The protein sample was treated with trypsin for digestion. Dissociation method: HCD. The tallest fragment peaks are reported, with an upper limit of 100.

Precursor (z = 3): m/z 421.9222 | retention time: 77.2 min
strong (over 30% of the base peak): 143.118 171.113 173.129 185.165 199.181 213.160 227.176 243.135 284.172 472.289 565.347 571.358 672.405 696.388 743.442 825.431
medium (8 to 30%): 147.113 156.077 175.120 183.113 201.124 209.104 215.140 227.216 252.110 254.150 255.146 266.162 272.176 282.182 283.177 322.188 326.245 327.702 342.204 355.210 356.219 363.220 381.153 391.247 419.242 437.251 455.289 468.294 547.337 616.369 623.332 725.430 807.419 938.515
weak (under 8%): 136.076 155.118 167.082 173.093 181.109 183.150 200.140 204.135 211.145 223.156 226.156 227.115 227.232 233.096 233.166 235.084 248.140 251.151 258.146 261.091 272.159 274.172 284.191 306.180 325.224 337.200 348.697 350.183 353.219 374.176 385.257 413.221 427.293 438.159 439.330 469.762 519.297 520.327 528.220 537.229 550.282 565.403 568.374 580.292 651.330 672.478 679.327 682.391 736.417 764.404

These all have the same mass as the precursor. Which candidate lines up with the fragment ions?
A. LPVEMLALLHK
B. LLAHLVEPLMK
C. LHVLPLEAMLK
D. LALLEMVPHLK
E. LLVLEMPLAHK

Answer: E

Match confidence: secure, 99%
Explained peaks:
y_5: 565.35
a_2: 199.18
b_2: 227.18
y_7: 825.43
y_2: 284.17
y_6: 696.39
y_8: 938.52
y_3: 355.21
int. VLE: 342.20
b_3: 326.25
y_2-H2O: 266.16
int. PLAH: 419.24
y_5^2+: 283.18
y_4: 468.29
y_1: 147.11
y_7-H2O: 807.42
int. LVLE: 455.29
int. LAH: 322.19
int. PLA: 282.18
y_8^2+: 469.76
b_4: 439.33
y_6^2+: 348.70
int. LEM: 374.18
y_7^2+: 413.22
y_3-H2O: 337.20
b_5: 568.37
y_9^2+: 519.30